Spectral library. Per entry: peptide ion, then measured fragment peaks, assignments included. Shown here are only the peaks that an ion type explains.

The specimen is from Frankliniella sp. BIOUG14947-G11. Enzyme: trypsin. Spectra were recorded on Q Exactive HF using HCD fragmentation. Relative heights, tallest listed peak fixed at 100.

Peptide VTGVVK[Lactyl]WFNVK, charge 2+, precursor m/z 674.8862
120.081  34 F immonium
129.102  73 y1-H2O
130.086  21 y1-NH3
147.113  27 y1
157.097  16 int(GV)
173.128  76 a2
201.123  45 b2
240.134  47 b3-H2O
246.181  15 y2
258.144  60 b3
300.190  15 int(VK[Lactyl])
329.218  46 a4
357.213  45 b4
360.223  27 y3
507.293  38 y4
693.368  77 y5
893.481  77 y6
992.557  100 y7
1148.641  87 y9
1249.693  16 y10
Match confidence: fairly confident, 90%

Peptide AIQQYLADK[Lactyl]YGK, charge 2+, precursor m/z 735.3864
129.102  23 y1-H2O
130.086  8 y1-NH3
136.076  33 Y immonium
147.112  13 y1
157.133  93 a2
185.128  32 b2
204.134  30 y2
242.149  8 int(IQ)
257.124  28 int(QQ)
313.187  34 b3
367.197  26 y3
387.187  13 int(ADK[Lactyl])
441.245  15 b4
567.314  34 y4
570.290  8 y9-H2O++
586.300  9 b5-H2O
604.307  12 b5
634.318  85 y10-H2O++
682.341  47 y5
753.377  92 y6
866.460  100 y7
1029.523  99 y8
1140.550  28 y9-NH3
1157.584  31 y9
1268.614  32 y10-NH3
Match confidence: fairly confident, 90%

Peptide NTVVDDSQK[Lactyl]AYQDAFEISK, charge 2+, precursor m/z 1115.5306
147.113  9 y1
188.102  9 a2
198.087  30 b2-H2O
216.098  78 b2
216.135  12 y2-H2O
234.145  65 y2
287.171  23 a3
297.155  50 b3-H2O
315.166  100 b3
347.229  33 y3
414.235  30 b4
416.214  9 int(SQK[Lactyl])
476.272  33 y4
623.340  25 y5
644.287  16 b6
694.374  31 y6
809.405  40 y7
920.440  14 y8-NH3
937.460  39 y8
1041.483  15 b9-H2O
1042.462  10 b18++
1059.495  15 b9
1100.523  64 y9
1130.520  11 b10
1171.561  91 y10
1371.676  64 y11
1482.720  10 y12-NH3
1499.745  18 y12
1586.764  20 y13
1701.783  12 y14
1702.786  17 y14 isotope
1799.797  13 y15-NH3
1816.815  54 y15
1915.883  27 y16
Match confidence: fairly confident, 90%